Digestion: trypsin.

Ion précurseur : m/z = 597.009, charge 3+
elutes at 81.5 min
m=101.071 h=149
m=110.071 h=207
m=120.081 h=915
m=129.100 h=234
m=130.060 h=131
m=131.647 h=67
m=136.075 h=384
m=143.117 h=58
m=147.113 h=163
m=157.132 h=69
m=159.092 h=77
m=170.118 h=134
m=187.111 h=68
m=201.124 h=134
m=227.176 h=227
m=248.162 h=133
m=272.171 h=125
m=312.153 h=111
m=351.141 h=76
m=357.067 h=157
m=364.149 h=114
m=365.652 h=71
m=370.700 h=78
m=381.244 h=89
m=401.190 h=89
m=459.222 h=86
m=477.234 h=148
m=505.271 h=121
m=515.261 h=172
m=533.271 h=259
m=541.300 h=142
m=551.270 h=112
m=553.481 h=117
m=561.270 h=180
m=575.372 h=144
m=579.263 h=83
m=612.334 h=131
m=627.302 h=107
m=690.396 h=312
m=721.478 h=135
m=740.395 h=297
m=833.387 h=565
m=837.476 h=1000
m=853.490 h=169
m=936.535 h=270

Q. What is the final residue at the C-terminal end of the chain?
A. That is lysine (K).

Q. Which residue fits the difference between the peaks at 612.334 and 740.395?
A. The gap is 128.061, which matches glutamine (Q), residue mass 128.059.

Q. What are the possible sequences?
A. LLGQEAQLVFDTLITK
Probability: 0.99

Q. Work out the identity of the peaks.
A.
* 147.113 = y1
* 248.162 = y2
* 575.372 = y5
* 690.396 = y6
* 837.476 = y7
* 936.535 = y8
* 227.176 = b2
* 541.300 = b5
* 612.334 = b6
* 740.395 = b7
* 853.490 = b8
* 364.149 = internal FDT
* 477.234 = internal FDTL
* 101.071 = immonium Q
* 120.081 = immonium F

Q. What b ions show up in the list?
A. b2, b5, b6, b7 and b8.